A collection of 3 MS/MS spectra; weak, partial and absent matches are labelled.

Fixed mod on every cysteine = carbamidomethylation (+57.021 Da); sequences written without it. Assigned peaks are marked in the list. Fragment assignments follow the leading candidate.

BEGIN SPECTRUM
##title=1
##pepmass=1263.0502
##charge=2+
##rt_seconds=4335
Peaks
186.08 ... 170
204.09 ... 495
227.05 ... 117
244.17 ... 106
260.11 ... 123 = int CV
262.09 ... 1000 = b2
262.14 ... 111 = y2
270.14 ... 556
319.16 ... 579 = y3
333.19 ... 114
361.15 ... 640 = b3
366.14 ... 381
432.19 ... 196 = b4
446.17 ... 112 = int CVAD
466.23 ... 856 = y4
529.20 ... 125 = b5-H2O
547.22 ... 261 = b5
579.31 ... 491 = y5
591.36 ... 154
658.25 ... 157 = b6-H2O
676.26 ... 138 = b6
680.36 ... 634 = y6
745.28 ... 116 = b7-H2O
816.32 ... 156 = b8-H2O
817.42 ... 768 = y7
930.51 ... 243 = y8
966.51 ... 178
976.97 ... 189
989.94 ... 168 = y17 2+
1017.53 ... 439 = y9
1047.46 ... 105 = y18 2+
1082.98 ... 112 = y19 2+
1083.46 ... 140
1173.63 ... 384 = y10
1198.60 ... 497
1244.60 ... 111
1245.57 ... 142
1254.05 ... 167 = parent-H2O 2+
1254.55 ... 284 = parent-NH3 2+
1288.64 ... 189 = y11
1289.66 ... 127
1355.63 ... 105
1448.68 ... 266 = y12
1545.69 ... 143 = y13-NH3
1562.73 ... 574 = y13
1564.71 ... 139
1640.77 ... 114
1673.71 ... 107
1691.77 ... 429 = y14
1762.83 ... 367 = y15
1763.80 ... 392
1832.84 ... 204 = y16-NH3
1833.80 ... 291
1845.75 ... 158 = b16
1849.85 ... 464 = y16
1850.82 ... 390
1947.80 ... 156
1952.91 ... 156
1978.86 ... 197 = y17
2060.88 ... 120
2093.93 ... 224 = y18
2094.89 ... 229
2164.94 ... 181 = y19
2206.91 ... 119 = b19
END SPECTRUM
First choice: TCVADESAENCDK[+27.9949]SLHTLFGDK 90%
Bonds covered: 19 of 21; Neutral mass: 2524.086 Da; Residues the ladder does not order: T1-C2, D21-K22

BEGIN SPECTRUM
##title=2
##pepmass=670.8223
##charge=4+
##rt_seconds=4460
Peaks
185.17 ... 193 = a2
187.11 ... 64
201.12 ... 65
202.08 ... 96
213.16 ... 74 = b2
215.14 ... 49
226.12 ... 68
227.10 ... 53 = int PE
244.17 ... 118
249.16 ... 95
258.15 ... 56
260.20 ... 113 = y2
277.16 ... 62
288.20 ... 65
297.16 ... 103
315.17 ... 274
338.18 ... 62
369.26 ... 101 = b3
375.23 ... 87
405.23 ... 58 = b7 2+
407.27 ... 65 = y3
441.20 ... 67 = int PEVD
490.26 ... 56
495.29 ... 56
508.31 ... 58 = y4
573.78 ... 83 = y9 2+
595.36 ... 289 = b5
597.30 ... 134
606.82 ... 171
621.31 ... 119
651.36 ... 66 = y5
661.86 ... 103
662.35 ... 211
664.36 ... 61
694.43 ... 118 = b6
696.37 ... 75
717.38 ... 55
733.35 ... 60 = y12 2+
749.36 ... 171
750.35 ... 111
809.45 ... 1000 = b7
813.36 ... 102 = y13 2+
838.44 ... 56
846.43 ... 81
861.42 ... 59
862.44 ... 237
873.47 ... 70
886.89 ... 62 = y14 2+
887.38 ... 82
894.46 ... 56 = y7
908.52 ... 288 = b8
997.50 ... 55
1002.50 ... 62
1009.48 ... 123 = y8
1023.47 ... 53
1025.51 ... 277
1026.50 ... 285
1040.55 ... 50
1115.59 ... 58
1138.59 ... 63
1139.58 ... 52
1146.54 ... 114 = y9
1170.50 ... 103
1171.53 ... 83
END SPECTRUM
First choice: LVRPEVDVM[+15.9949]CTAFHDNEE[+14.0157]TFLK 70% or LVRPEVDVM[+15.9949]CTAFHDNE[+14.0157]ETFLK 15%
The fragments leave the site open.
Neutral mass: 2679.260 Da

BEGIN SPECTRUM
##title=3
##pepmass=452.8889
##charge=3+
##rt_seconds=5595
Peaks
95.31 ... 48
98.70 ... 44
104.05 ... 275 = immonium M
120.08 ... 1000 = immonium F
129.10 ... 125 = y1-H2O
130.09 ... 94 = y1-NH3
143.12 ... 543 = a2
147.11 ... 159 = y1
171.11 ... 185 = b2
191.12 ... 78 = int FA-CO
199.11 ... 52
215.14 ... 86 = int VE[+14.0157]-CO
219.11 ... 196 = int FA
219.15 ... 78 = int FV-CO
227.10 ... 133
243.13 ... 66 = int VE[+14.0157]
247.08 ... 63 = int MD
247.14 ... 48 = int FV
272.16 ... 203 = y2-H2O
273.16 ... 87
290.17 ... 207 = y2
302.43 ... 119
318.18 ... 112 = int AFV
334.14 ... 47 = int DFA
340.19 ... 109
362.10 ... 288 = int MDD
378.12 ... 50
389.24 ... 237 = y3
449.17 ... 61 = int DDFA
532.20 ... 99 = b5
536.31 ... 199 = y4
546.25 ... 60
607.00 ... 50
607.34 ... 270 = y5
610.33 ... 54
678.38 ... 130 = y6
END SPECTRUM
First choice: AVMDDFAAFVE[+14.0157]K 90%
Bonds covered: 8 of 11; Neutral mass: 1355.645 Da; Residues the ladder does not order: A1-V2, M3-D5

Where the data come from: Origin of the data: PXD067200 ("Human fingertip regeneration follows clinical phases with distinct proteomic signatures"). The sample was taken from Homo sapiens. Digest: trypsin. Instrument | Q Exactive HF.